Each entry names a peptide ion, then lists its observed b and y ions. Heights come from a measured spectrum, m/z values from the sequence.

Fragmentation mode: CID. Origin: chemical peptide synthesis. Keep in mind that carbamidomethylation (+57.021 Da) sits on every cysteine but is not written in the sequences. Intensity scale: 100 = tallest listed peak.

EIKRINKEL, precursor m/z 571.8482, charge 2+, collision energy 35
243.134: 15 (b2)
252.145: 1 (y4++)
261.145: 2 (y2)
320.711: 1 (b5++)
371.229: 1 (b3)
377.732: 4 (b6++)
386.737: 1 (y6++)
389.239: 7 (y3)
441.780: 34 (b7++)
450.785: 17 (y7++)
503.282: 5 (y4)
506.301: 100 (b8++)
507.327: 44 (y8++)
527.330: 5 (b4)
616.366: 2 (y5)
640.414: 6 (b5)
754.457: 10 (b6)
772.468: 10 (y6)
882.552: 16 (b7)
900.562: 8 (y7)
1011.595: 1 (b8)
1013.647: 1 (y8)

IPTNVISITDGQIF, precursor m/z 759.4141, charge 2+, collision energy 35
279.170: 26 (y2)
312.192: 3 (b3)
407.229: 1 (y3)
426.235: 3 (b4)
464.250: 5 (y4)
525.303: 18 (b5)
579.277: 11 (y5)
638.387: 94 (b6)
680.325: 65 (y6)
725.419: 28 (b7)
793.409: 19 (y7)
838.503: 89 (b8)
880.441: 51 (y8)
939.551: 12 (b9)
993.525: 11 (y9)
1054.578: 11 (b10)
1092.594: 4 (y10)
1111.599: 6 (b11)
1206.636: 7 (y11)
1239.658: 100 (b12)
1352.742: 8 (b13)

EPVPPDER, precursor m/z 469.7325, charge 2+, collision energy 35
175.119: 1 (y1)
227.103: 1 (b2)
258.624: 1 (y4++)
304.162: 5 (y2)
307.151: 100 (y5++)
326.171: 1 (b3)
356.685: 5 (y6++)
405.211: 1 (y7++)
419.188: 1 (y3)
423.224: 1 (b4)
516.241: 5 (y4)
613.294: 29 (y5)
635.304: 2 (b6)
712.362: 1 (y6)
764.346: 1 (b7)
809.415: 1 (y7)

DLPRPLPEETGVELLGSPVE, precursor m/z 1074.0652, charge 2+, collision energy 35
326.171: 1 (b3)
344.182: 46 (y3)
431.214: 11 (y4)
482.272: 11 (b4)
488.235: 21 (y5)
579.325: 1 (b5)
601.319: 20 (y6)
603.312: 2 (b11++)
652.846: 2 (b12++)
692.409: 31 (b6)
714.403: 16 (y7)
717.367: 7 (b13++)
773.909: 20 (b14++)
789.462: 3 (b7)
830.451: 26 (b15++)
843.446: 18 (y8)
858.962: 13 (b16++)
902.478: 53 (b17++)
911.483: 2 (y17++)
918.504: 9 (b8)
942.514: 15 (y9)
951.004: 13 (b18++)
960.010: 100 (y18++)
999.536: 8 (y10)
1000.539: 82 (b19++)
1016.552: 14 (y19++)
1047.547: 17 (b9)
1100.583: 4 (y11)
1148.595: 13 (b10)
1205.616: 5 (b11)
1229.626: 5 (y12)
1304.684: 45 (b12)
1358.669: 1 (y13)
1433.727: 33 (b13)
1455.721: 27 (y14)
1546.811: 47 (b14)
1568.805: 1 (y15)
1659.895: 96 (b15)
1665.858: 12 (y16)
1716.917: 24 (b16)
1803.949: 92 (b17)
1821.959: 1 (y17)
1919.012: 1 (y18)
2000.070: 1 (b19)

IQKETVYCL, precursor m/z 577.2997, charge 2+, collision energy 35
242.150: 35 (b2)
250.147: 1 (b4++)
292.133: 53 (y2)
350.205: 1 (b6++)
370.245: 6 (b3)
431.737: 1 (b7++)
455.196: 88 (y3)
499.287: 13 (b4)
511.752: 51 (b8++)
520.758: 20 (y8++)
554.264: 20 (y4)
600.335: 16 (b5)
655.312: 8 (y5)
699.404: 87 (b6)
784.355: 15 (y6)
862.467: 59 (b7)
912.450: 100 (y7)
1022.498: 5 (b8)
1040.508: 9 (y8)

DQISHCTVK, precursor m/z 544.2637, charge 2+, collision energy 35
244.093: 58 (b2)
246.181: 4 (y2)
254.133: 1 (y4++)
322.663: 3 (y5++)
347.229: 3 (y3)
357.177: 12 (b3)
366.179: 4 (y6++)
371.153: 1 (b6++)
422.721: 17 (y7++)
444.209: 7 (b4)
471.211: 2 (b8++)
486.750: 26 (y8++)
507.260: 22 (y4)
581.268: 8 (b5)
644.318: 27 (y5)
731.350: 100 (y6)
741.298: 6 (b6)
842.346: 10 (b7)
844.435: 56 (y7)
941.415: 32 (b8)

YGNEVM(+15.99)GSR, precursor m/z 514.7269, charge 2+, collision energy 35
175.119: 5 (y1)
221.092: 13 (b2)
262.151: 5 (y2)
319.172: 44 (y3)
335.135: 16 (b3)
347.663: 1 (y6++)
404.685: 34 (y7++)
433.195: 5 (y8++)
464.178: 41 (b4)
466.208: 80 (y4)
563.246: 17 (b5)
565.276: 100 (y5)
694.319: 37 (y6)
710.281: 13 (b6)
767.303: 1 (b7)
808.362: 34 (y7)
854.335: 2 (b8)
865.383: 24 (y8)